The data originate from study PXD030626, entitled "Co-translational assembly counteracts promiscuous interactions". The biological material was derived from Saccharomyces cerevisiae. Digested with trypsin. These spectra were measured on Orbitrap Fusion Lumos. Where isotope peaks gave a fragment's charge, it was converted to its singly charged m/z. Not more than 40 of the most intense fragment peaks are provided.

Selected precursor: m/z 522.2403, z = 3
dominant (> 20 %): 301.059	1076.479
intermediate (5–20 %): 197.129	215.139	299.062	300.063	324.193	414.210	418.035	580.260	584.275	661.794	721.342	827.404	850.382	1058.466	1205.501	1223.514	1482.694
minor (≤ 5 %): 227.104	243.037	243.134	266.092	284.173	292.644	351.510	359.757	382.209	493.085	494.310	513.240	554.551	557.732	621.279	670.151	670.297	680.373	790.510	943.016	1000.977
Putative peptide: EIVM(ox)PEEHHGNEK (99%)
Mods: oxidation on M4
Cleavages seen: 6 of 12
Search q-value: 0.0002
Source protein: ARF guanine-nucleotide exchange factor 2 (GEA2, P39993)
Protein positions: 755-767
Protein's organism: Saccharomyces cerevisiae
Precursor neutral mass: 1563.699 Da
Assignments: a2 215.14, internal PE 227.10, b2 243.13, y5++ 292.64, b3-H2O 324.19, y5 584.28, y11++ 661.79, y6 721.34, y7 850.38, y9-H2O 1058.47, y9 1076.48, y10-H2O 1205.50, y10 1223.51